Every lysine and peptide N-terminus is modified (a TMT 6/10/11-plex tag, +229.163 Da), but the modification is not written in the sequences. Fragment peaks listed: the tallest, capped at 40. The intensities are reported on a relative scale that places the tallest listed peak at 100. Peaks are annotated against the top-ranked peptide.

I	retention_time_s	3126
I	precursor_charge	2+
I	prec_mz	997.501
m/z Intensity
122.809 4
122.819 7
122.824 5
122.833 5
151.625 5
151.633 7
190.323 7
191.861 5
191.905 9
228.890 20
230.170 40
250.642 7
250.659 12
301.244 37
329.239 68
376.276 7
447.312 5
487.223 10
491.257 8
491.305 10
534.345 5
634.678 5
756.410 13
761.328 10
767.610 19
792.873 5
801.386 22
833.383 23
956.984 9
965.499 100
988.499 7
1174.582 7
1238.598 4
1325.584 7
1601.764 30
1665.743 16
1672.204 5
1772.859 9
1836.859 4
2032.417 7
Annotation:
mz,ion
376.276,y1
447.312,y2
534.345,y3
1238.598,y9
833.383,y14 2+
329.239,b1
756.410,b6
1601.764,y14-CH4SO
801.386,y14-CH4SO 2+
301.244,a1
965.499,precursor-CH4SO 2+
988.499,precursor-H2O 2+
230.170,whole tag
Candidates, best first:
* VPGTGDNAENEM(+15.99)SAK | good, 90%
Modifications: oxidation on M12 | Molecular formula: C76[13C]8H138N20[15N]2O31S | Calculated mass: 1992.9828 Da | Intensity explained: 62% | Neutral mass: 1992.987 Da | Order not shown by the fragments: P2-D6, N7-M12

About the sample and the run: Sample source (organism): Lacticaseibacillus rhamnosus. Conditions of this sample: strain: BS-Pro-8 (KCTC 15876BP); material: bacterial vesicles (extracellular vesicles and cell-derived vesicles, pooled); method: TMT 6-plex, nano-LC C18, Orbitrap Exploris 480; tmt channels: extracellular vesicles and cell-derived vesicles. Proteins were proteolysed with trypsin. Fragmented by HCD.